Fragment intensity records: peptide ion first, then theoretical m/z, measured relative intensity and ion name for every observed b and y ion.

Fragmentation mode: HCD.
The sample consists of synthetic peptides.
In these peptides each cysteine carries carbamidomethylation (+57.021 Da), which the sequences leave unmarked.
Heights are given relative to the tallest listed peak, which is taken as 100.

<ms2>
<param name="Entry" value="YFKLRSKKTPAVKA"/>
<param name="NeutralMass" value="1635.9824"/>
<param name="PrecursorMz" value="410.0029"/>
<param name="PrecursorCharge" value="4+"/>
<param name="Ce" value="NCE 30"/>
<peakList>
  <peak mz="218.150" intensity="49" ann="y2"/>
  <peak mz="243.158" intensity="100" ann="y5^2"/>
  <peak mz="293.682" intensity="10" ann="y6^2"/>
  <peak mz="311.139" intensity="9" ann="b2"/>
  <peak mz="317.218" intensity="19" ann="y3"/>
  <peak mz="351.219" intensity="9" ann="b8^3"/>
  <peak mz="354.713" intensity="2" ann="b5^2"/>
  <peak mz="357.729" intensity="5" ann="y7^2"/>
  <peak mz="384.901" intensity="14" ann="b9^3"/>
  <peak mz="388.255" intensity="29" ann="y4"/>
  <peak mz="400.259" intensity="6" ann="y11^3"/>
  <peak mz="421.777" intensity="18" ann="y8^2"/>
  <peak mz="440.931" intensity="8" ann="b11^3"/>
  <peak mz="442.958" intensity="34" ann="y12^3"/>
  <peak mz="465.293" intensity="4" ann="y9^2"/>
  <peak mz="473.954" intensity="5" ann="b12^3"/>
  <peak mz="485.308" intensity="81" ann="y5"/>
  <peak mz="491.980" intensity="53" ann="y13^3"/>
  <peak mz="526.324" intensity="41" ann="b8^2"/>
  <peak mz="576.848" intensity="12" ann="b9^2"/>
  <peak mz="586.356" intensity="7" ann="y6"/>
  <peak mz="599.885" intensity="14" ann="y11^2"/>
  <peak mz="660.893" intensity="4" ann="b11^2"/>
  <peak mz="663.933" intensity="3" ann="y12^2"/>
  <peak mz="708.419" intensity="3" ann="b5"/>
  <peak mz="710.427" intensity="4" ann="b12^2"/>
  <peak mz="923.546" intensity="8" ann="b7"/>
</peakList>
</ms2>

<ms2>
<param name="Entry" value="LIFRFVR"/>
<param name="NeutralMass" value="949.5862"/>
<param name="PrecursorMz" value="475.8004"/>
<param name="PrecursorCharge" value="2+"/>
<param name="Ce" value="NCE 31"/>
<peakList>
  <peak mz="175.119" intensity="100" ann="y1"/>
  <peak mz="227.175" intensity="37" ann="b2"/>
  <peak mz="274.187" intensity="7" ann="y2"/>
  <peak mz="289.182" intensity="3" ann="y4^2"/>
  <peak mz="362.716" intensity="18" ann="y5^2"/>
  <peak mz="419.258" intensity="18" ann="y6^2"/>
  <peak mz="421.256" intensity="23" ann="y3"/>
  <peak mz="530.345" intensity="15" ann="b4"/>
  <peak mz="577.357" intensity="2" ann="y4"/>
  <peak mz="677.413" intensity="15" ann="b5"/>
  <peak mz="724.425" intensity="10" ann="y5"/>
</peakList>
</ms2>

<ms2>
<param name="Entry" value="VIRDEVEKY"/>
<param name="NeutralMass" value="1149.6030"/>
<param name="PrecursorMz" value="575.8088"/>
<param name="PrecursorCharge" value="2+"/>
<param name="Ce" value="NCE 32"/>
<peakList>
  <peak mz="182.081" intensity="7" ann="y1"/>
  <peak mz="307.169" intensity="1" ann="b5^2"/>
  <peak mz="310.176" intensity="18" ann="y2"/>
  <peak mz="369.261" intensity="2" ann="b3"/>
  <peak mz="439.219" intensity="2" ann="y3"/>
  <peak mz="484.288" intensity="5" ann="b4"/>
  <peak mz="485.272" intensity="3" ann="b8^2"/>
  <peak mz="526.275" intensity="1" ann="y8^2"/>
  <peak mz="538.287" intensity="1" ann="y4"/>
  <peak mz="613.330" intensity="29" ann="b5"/>
  <peak mz="712.399" intensity="35" ann="b6"/>
  <peak mz="841.441" intensity="100" ann="b7"/>
  <peak mz="938.458" intensity="2" ann="y7"/>
  <peak mz="969.536" intensity="12" ann="b8"/>
</peakList>
</ms2>

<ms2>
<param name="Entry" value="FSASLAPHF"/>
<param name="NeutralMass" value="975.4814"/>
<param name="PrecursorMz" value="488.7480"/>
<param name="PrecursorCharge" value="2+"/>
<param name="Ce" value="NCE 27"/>
<peakList>
  <peak mz="166.086" intensity="54" ann="y1"/>
  <peak mz="235.108" intensity="50" ann="b2"/>
  <peak mz="303.145" intensity="27" ann="y2"/>
  <peak mz="306.145" intensity="4" ann="b3"/>
  <peak mz="393.177" intensity="7" ann="b4"/>
  <peak mz="400.198" intensity="100" ann="y3"/>
  <peak mz="406.208" intensity="9" ann="b8^2"/>
  <peak mz="471.235" intensity="29" ann="y4"/>
  <peak mz="577.298" intensity="4" ann="b6"/>
  <peak mz="584.319" intensity="28" ann="y5"/>
  <peak mz="671.351" intensity="64" ann="y6"/>
  <peak mz="742.388" intensity="100" ann="y7"/>
  <peak mz="811.410" intensity="15" ann="b8"/>
  <peak mz="829.420" intensity="70" ann="y8"/>
</peakList>
</ms2>

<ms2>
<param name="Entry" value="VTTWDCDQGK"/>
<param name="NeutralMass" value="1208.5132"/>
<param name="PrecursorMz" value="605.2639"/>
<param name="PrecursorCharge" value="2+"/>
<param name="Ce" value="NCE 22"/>
<peakList>
  <peak mz="147.113" intensity="2" ann="y1"/>
  <peak mz="201.123" intensity="50" ann="b2"/>
  <peak mz="204.134" intensity="9" ann="y2"/>
  <peak mz="302.171" intensity="5" ann="b3"/>
  <peak mz="332.193" intensity="7" ann="y3"/>
  <peak mz="447.220" intensity="4" ann="y4"/>
  <peak mz="454.682" intensity="8" ann="y7^2"/>
  <peak mz="488.250" intensity="4" ann="b4"/>
  <peak mz="505.206" intensity="100" ann="y8^2"/>
  <peak mz="555.730" intensity="34" ann="y9^2"/>
  <peak mz="603.277" intensity="7" ann="b5"/>
  <peak mz="607.250" intensity="19" ann="y5"/>
  <peak mz="722.277" intensity="54" ann="y6"/>
  <peak mz="878.335" intensity="3" ann="b7"/>
  <peak mz="908.357" intensity="55" ann="y7"/>
  <peak mz="1006.393" intensity="3" ann="b8"/>
  <peak mz="1009.404" intensity="97" ann="y8"/>
  <peak mz="1110.452" intensity="17" ann="y9"/>
</peakList>
</ms2>

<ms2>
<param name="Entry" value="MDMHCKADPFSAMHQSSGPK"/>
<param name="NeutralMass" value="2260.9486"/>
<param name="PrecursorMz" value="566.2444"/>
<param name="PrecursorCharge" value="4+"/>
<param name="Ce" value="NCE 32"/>
<peakList>
  <peak mz="147.113" intensity="6" ann="y1"/>
  <peak mz="244.166" intensity="9" ann="y2"/>
  <peak mz="247.075" intensity="20" ann="b2"/>
  <peak mz="301.187" intensity="6" ann="y3"/>
  <peak mz="370.688" intensity="21" ann="y7^2"/>
  <peak mz="388.219" intensity="5" ann="y4"/>
  <peak mz="402.154" intensity="4" ann="b6^2"/>
  <peak mz="425.205" intensity="24" ann="y12^3"/>
  <peak mz="436.208" intensity="6" ann="y8^2"/>
  <peak mz="437.672" intensity="9" ann="b7^2"/>
  <peak mz="463.547" intensity="2" ann="y13^3"/>
  <peak mz="471.727" intensity="5" ann="y9^2"/>
  <peak mz="475.251" intensity="20" ann="y5"/>
  <peak mz="495.186" intensity="56" ann="b8^2"/>
  <peak mz="515.174" intensity="3" ann="b4"/>
  <peak mz="515.243" intensity="29" ann="y10^2"/>
  <peak mz="543.712" intensity="2" ann="b9^2"/>
  <peak mz="583.268" intensity="9" ann="y16^3"/>
  <peak mz="588.777" intensity="26" ann="y11^2"/>
  <peak mz="596.576" intensity="2" ann="b15^3"/>
  <peak mz="603.310" intensity="32" ann="y6"/>
  <peak mz="617.246" intensity="3" ann="b10^2"/>
  <peak mz="625.586" intensity="1" ann="b16^3"/>
  <peak mz="628.954" intensity="22" ann="y17^3"/>
  <peak mz="637.303" intensity="100" ann="y12^2"/>
  <peak mz="660.762" intensity="3" ann="b11^2"/>
  <peak mz="672.634" intensity="17" ann="y18^3"/>
  <peak mz="673.604" intensity="2" ann="b18^3"/>
  <peak mz="675.205" intensity="5" ann="b5"/>
  <peak mz="694.817" intensity="7" ann="y13^2"/>
  <peak mz="696.281" intensity="9" ann="b12^2"/>
  <peak mz="710.977" intensity="32" ann="y19^3"/>
  <peak mz="730.335" intensity="9" ann="y14^2"/>
  <peak mz="740.369" intensity="33" ann="y7"/>
  <peak mz="761.801" intensity="2" ann="b13^2"/>
  <peak mz="794.383" intensity="7" ann="y15^2"/>
  <peak mz="803.300" intensity="2" ann="b6"/>
  <peak mz="830.330" intensity="2" ann="b14^2"/>
  <peak mz="871.409" intensity="13" ann="y8"/>
  <peak mz="874.398" intensity="9" ann="y16^2"/>
  <peak mz="942.446" intensity="12" ann="y9"/>
  <peak mz="942.928" intensity="2" ann="y17^2"/>
  <peak mz="989.364" intensity="10" ann="b8"/>
  <peak mz="1029.478" intensity="23" ann="y10"/>
  <peak mz="1176.547" intensity="7" ann="y11"/>
  <peak mz="1273.599" intensity="2" ann="y12"/>
</peakList>
</ms2>

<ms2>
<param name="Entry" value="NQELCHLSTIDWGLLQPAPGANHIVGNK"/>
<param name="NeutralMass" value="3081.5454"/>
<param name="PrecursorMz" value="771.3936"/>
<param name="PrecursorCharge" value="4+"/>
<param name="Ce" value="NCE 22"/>
<peakList>
  <peak mz="243.109" intensity="5" ann="b2"/>
  <peak mz="503.775" intensity="25" ann="y10^2"/>
  <peak mz="587.820" intensity="100" ann="y12^2"/>
  <peak mz="591.325" intensity="15" ann="y17^3"/>
  <peak mz="651.849" intensity="30" ann="y13^2"/>
  <peak mz="656.304" intensity="20" ann="b11^2"/>
  <peak mz="708.391" intensity="40" ann="y14^2"/>
  <peak mz="749.343" intensity="15" ann="b12^2"/>
  <peak mz="764.933" intensity="15" ann="y15^2"/>
  <peak mz="777.854" intensity="30" ann="b13^2"/>
  <peak mz="793.444" intensity="50" ann="y16^2"/>
  <peak mz="834.396" intensity="30" ann="b14^2"/>
  <peak mz="866.780" intensity="5" ann="y24^3"/>
  <peak mz="886.484" intensity="15" ann="y17^2"/>
  <peak mz="890.938" intensity="15" ann="b15^2"/>
  <peak mz="943.997" intensity="25" ann="y18^2"/>
  <peak mz="947.489" intensity="15" ann="y26^3"/>
  <peak mz="954.967" intensity="20" ann="b16^2"/>
  <peak mz="1006.543" intensity="15" ann="y10"/>
  <peak mz="1174.633" intensity="20" ann="y12"/>
  <peak mz="1196.573" intensity="5" ann="b10"/>
  <peak mz="1311.600" intensity="15" ann="b11"/>
</peakList>
</ms2>

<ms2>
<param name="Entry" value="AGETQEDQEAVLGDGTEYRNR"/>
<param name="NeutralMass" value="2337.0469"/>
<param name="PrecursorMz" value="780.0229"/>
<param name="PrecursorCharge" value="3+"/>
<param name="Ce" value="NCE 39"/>
<peakList>
  <peak mz="129.066" intensity="21" ann="b2"/>
  <peak mz="175.119" intensity="20" ann="y1"/>
  <peak mz="258.108" intensity="21" ann="b3"/>
  <peak mz="289.162" intensity="6" ann="y2"/>
  <peak mz="304.667" intensity="12" ann="y4^2"/>
  <peak mz="359.156" intensity="7" ann="b4"/>
  <peak mz="445.263" intensity="3" ann="y3"/>
  <peak mz="448.223" intensity="100" ann="y7^2"/>
  <peak mz="487.215" intensity="3" ann="b5"/>
  <peak mz="505.736" intensity="10" ann="y8^2"/>
  <peak mz="534.247" intensity="13" ann="y9^2"/>
  <peak mz="590.789" intensity="15" ann="y10^2"/>
  <peak mz="608.326" intensity="6" ann="y4"/>
  <peak mz="640.323" intensity="12" ann="y11^2"/>
  <peak mz="675.842" intensity="14" ann="y12^2"/>
  <peak mz="740.363" intensity="15" ann="y13^2"/>
  <peak mz="804.392" intensity="11" ann="y14^2"/>
  <peak mz="861.906" intensity="10" ann="y15^2"/>
  <peak mz="895.438" intensity="29" ann="y7"/>
  <peak mz="926.427" intensity="9" ann="y16^2"/>
  <peak mz="1067.486" intensity="5" ann="y9"/>
</peakList>
</ms2>

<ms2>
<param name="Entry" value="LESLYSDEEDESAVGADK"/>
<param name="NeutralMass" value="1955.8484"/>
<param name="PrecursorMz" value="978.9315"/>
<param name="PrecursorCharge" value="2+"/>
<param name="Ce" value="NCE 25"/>
<peakList>
  <peak mz="147.113" intensity="3" ann="y1"/>
  <peak mz="243.134" intensity="27" ann="b2"/>
  <peak mz="262.140" intensity="11" ann="y2"/>
  <peak mz="330.166" intensity="37" ann="b3"/>
  <peak mz="333.177" intensity="6" ann="y3"/>
  <peak mz="390.198" intensity="60" ann="y4"/>
  <peak mz="443.250" intensity="15" ann="b4"/>
  <peak mz="489.267" intensity="16" ann="y5"/>
  <peak mz="560.304" intensity="13" ann="y6"/>
  <peak mz="606.313" intensity="14" ann="b5"/>
  <peak mz="647.336" intensity="15" ann="y7"/>
  <peak mz="676.278" intensity="2" ann="y13^2"/>
  <peak mz="693.345" intensity="4" ann="b6"/>
  <peak mz="757.810" intensity="15" ann="y14^2"/>
  <peak mz="776.378" intensity="7" ann="y8"/>
  <peak mz="808.372" intensity="5" ann="b7"/>
  <peak mz="814.352" intensity="6" ann="y15^2"/>
  <peak mz="857.868" intensity="16" ann="y16^2"/>
  <peak mz="891.405" intensity="17" ann="y9"/>
  <peak mz="922.389" intensity="3" ann="y17^2"/>
  <peak mz="937.415" intensity="3" ann="b8"/>
  <peak mz="1020.448" intensity="22" ann="y10"/>
  <peak mz="1066.458" intensity="3" ann="b9"/>
  <peak mz="1149.491" intensity="19" ann="y11"/>
  <peak mz="1181.484" intensity="3" ann="b10"/>
  <peak mz="1264.518" intensity="35" ann="y12"/>
  <peak mz="1310.527" intensity="2" ann="b11"/>
  <peak mz="1351.550" intensity="100" ann="y13"/>
  <peak mz="1468.596" intensity="2" ann="b13"/>
  <peak mz="1514.613" intensity="63" ann="y14"/>
  <peak mz="1567.665" intensity="6" ann="b14"/>
  <peak mz="1627.697" intensity="9" ann="y15"/>
  <peak mz="1695.723" intensity="1" ann="b16"/>
  <peak mz="1714.729" intensity="12" ann="y16"/>
</peakList>
</ms2>

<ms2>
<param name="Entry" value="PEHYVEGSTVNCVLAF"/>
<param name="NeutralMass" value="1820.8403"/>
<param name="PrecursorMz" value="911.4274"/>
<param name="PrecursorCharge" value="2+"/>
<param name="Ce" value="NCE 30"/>
<peakList>
  <peak mz="166.086" intensity="36" ann="y1"/>
  <peak mz="237.123" intensity="27" ann="y2"/>
  <peak mz="350.207" intensity="8" ann="y3"/>
  <peak mz="364.162" intensity="17" ann="b3"/>
  <peak mz="500.722" intensity="11" ann="b9^2"/>
  <peak mz="527.225" intensity="31" ann="b4"/>
  <peak mz="550.256" intensity="10" ann="b10^2"/>
  <peak mz="607.278" intensity="45" ann="b11^2"/>
  <peak mz="626.293" intensity="44" ann="b5"/>
  <peak mz="687.293" intensity="100" ann="b12^2"/>
  <peak mz="736.827" intensity="20" ann="b13^2"/>
  <peak mz="755.336" intensity="47" ann="b6"/>
  <peak mz="812.357" intensity="17" ann="b7"/>
  <peak mz="899.389" intensity="20" ann="b8"/>
  <peak mz="1000.437" intensity="20" ann="b9"/>
  <peak mz="1099.505" intensity="32" ann="b10"/>
  <peak mz="1213.548" intensity="27" ann="b11"/>
  <peak mz="1373.579" intensity="16" ann="b12"/>
  <peak mz="1472.647" intensity="11" ann="b13"/>
</peakList>
</ms2>

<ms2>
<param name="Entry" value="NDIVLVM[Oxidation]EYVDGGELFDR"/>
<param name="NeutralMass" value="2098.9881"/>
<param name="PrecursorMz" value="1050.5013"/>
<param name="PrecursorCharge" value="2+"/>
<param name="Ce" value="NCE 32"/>
<peakList>
  <peak mz="175.119" intensity="20" ann="y1"/>
  <peak mz="230.077" intensity="42" ann="b2"/>
  <peak mz="290.146" intensity="6" ann="y2"/>
  <peak mz="343.161" intensity="100" ann="b3"/>
  <peak mz="437.214" intensity="7" ann="y3"/>
  <peak mz="442.230" intensity="53" ann="b4"/>
  <peak mz="550.298" intensity="13" ann="y4"/>
  <peak mz="555.314" intensity="19" ann="b5"/>
  <peak mz="654.382" intensity="5" ann="b6"/>
  <peak mz="679.341" intensity="4" ann="y5"/>
  <peak mz="736.362" intensity="4" ann="y6"/>
  <peak mz="793.384" intensity="55" ann="y7"/>
  <peak mz="801.417" intensity="1" ann="b7"/>
  <peak mz="908.411" intensity="30" ann="y8"/>
  <peak mz="1007.479" intensity="27" ann="y9"/>
  <peak mz="1170.543" intensity="26" ann="y10"/>
  <peak mz="1299.585" intensity="24" ann="y11"/>
  <peak mz="1446.621" intensity="25" ann="y12"/>
  <peak mz="1545.689" intensity="18" ann="y13"/>
  <peak mz="1658.773" intensity="16" ann="y14"/>
  <peak mz="1757.841" intensity="5" ann="y15"/>
</peakList>
</ms2>

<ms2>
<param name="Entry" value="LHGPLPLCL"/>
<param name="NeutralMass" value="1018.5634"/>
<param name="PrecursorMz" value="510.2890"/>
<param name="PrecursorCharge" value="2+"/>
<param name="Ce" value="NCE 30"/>
<peakList>
  <peak mz="132.102" intensity="34" ann="y1"/>
  <peak mz="251.150" intensity="10" ann="b2"/>
  <peak mz="292.133" intensity="68" ann="y2"/>
  <peak mz="364.726" intensity="8" ann="b7^2"/>
  <peak mz="405.217" intensity="12" ann="y3"/>
  <peak mz="444.742" intensity="14" ann="b8^2"/>
  <peak mz="502.269" intensity="25" ann="y4"/>
  <peak mz="518.309" intensity="53" ann="b5"/>
  <peak mz="615.353" intensity="8" ann="y5"/>
  <peak mz="728.445" intensity="100" ann="b7"/>
  <peak mz="888.476" intensity="24" ann="b8"/>
  <peak mz="906.487" intensity="4" ann="y8"/>
</peakList>
</ms2>